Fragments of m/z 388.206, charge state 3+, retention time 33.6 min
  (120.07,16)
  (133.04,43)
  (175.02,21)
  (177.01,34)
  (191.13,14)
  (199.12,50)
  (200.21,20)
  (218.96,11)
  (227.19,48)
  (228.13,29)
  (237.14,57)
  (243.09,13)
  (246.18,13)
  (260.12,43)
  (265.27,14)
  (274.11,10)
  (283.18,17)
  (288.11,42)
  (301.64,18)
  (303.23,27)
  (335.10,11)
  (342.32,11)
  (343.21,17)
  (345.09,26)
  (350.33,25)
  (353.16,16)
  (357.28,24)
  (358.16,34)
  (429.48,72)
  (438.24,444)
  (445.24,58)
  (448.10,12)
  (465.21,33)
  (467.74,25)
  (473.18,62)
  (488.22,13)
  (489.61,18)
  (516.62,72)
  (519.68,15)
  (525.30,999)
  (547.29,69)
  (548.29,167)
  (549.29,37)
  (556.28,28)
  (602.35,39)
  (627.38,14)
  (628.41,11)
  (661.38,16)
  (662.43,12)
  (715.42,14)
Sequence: IC[Propionamide]C[Carbamidomethyl]LEGLKR
ID confidence: 75%
Observed mass: 1161.596 Da
Fragment matches: y1 175.02; y4(2+) 237.14; a2 260.12; b2 288.11; y2 303.23; y6(2+) 358.16; y7(2+) 438.24; y4 473.18; y8(2+) 525.30; y5 602.35

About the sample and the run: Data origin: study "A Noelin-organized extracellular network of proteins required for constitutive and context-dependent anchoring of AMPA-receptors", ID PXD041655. The study's record names Mus musculus and Rattus norvegicus. Protease used: trypsin. Dissociation method: CID. MS2 resolution: low (0.5 m/z tolerance).